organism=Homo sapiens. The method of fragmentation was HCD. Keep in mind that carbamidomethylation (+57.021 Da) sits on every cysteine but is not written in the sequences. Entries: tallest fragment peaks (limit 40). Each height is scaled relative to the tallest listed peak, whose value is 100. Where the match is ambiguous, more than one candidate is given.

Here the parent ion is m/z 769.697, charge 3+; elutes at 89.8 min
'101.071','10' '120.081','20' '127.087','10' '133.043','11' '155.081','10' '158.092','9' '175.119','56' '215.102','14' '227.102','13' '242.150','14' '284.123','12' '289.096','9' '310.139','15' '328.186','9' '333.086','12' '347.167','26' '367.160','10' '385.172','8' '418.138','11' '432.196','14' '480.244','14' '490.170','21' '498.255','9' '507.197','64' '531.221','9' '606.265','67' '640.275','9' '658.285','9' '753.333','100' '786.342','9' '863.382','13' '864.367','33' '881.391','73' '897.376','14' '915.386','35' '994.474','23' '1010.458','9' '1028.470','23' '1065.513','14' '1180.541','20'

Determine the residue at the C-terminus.
Arginine (R).

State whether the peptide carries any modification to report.
No reportable modification.

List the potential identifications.
  GPETLCGAELVDALQFVCGDR: confident

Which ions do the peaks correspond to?
101.071 imm. Q | 120.081 imm. F | 127.087 a2 | 133.043 imm. C(cam) | 155.081 b2 | 158.092 y1-NH3 | 175.119 y1 | 215.102 int. VD | 227.102 int. PE | 242.150 int. LQ | 284.123 b3 | 289.096 int. CGA | 328.186 int. LVD | 333.086 int. CGD | 347.167 y3 | 367.160 b4-H2O | 385.172 b4 | 418.138 int. CGAE | 432.196 y7-H2O²⁺ | 480.244 b5-H2O | 490.170 y4-NH3 | 498.255 b5 | 507.197 y4 | 606.265 y5 | 640.275 b6-H2O | 658.285 b6 | 753.333 y6 | 786.342 b8 | 863.382 y7-H2O | 864.367 y7-NH3 | 881.391 y7 | 897.376 b9-H2O | 915.386 b9 | 994.474 y8 | 1010.458 b10-H2O | 1028.470 b10 | 1065.513 y9 | 1180.541 y10

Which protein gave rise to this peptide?
Insulin-like growth factor 1 (IGF1, P05019), residues 49 to 69.